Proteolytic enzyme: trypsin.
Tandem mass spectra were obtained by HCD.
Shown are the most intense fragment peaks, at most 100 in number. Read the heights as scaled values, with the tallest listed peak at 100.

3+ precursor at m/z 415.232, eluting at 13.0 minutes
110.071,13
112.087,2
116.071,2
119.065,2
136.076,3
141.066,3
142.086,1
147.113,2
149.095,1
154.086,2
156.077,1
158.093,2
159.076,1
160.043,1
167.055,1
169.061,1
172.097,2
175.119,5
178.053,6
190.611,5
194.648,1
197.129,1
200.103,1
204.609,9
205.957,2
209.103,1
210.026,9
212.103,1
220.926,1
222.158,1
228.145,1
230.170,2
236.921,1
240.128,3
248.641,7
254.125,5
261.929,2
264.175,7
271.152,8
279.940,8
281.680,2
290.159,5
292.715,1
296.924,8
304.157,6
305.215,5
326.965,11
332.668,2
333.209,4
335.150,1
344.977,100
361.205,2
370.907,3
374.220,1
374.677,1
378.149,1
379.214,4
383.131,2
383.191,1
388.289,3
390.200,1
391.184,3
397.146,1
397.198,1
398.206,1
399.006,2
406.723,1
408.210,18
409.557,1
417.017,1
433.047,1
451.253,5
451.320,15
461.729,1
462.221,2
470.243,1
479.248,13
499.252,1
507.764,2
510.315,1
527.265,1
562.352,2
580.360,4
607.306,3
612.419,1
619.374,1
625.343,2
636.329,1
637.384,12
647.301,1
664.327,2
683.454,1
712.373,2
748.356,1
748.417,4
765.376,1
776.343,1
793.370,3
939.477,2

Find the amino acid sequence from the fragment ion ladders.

The precursor m/z of 415.232 at charge 3+ translates to a neutral mass of 1242.674 Da.

y ladder as read from the C-terminus, with water plus a proton (19.018) as the base:
y1 451.320: +432.302 = K(+304.21)
y2 580.360: +129.040 = E
y3 637.384: +57.024 = G
The last y ion falls 606.30 short of MH+, which corresponds to an unread stretch

Reading the b ions from the N-terminus, with a proton (1.007) as the start:
b2 271.152: +270.145 = a gap consistent with N + R
b3 408.210: +137.058 = H
b4 479.248: +71.038 = A
b5 607.306: +128.058 = Q
b6 664.327: +57.021 = G
b7 793.370: +129.043 = E
From the last b ion to the whole peptide (MH+, less water): 432.30 = K(+304.21)

Together the steps give [270.145]HAQGEK(tmtpro), with each open stretch written as its mass.

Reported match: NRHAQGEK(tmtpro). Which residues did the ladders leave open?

270.145: NR, 270.144 by calculation
Total: 1242.675 Da calculated, 1242.674 Da from the precursor.

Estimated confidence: secure, 99%
Assignments:
110.071 imm(H)
112.087 imm(R-17)
204.609 b(3)^2
240.128 b(4)^2
254.125 b(2)-17
271.152 b(2)
281.680 y(2)-18^2
304.157 b(5)^2
305.215 cleaved tag
332.668 b(6)^2
374.220 y(4)-18^2
390.200 b(3)-18
391.184 b(3)-17
408.210 b(3)
409.557 parent-17^3
451.253 a(4)
451.320 y(1)
462.221 b(4)-17
479.248 b(4)
562.352 y(2)-18
580.360 y(2)
607.306 b(5)
619.374 y(3)-18
636.329 a(6)
637.384 y(3)
647.301 b(6)-17
664.327 b(6)
748.417 y(4)-17
765.376 a(7)
776.343 b(7)-17
793.370 b(7)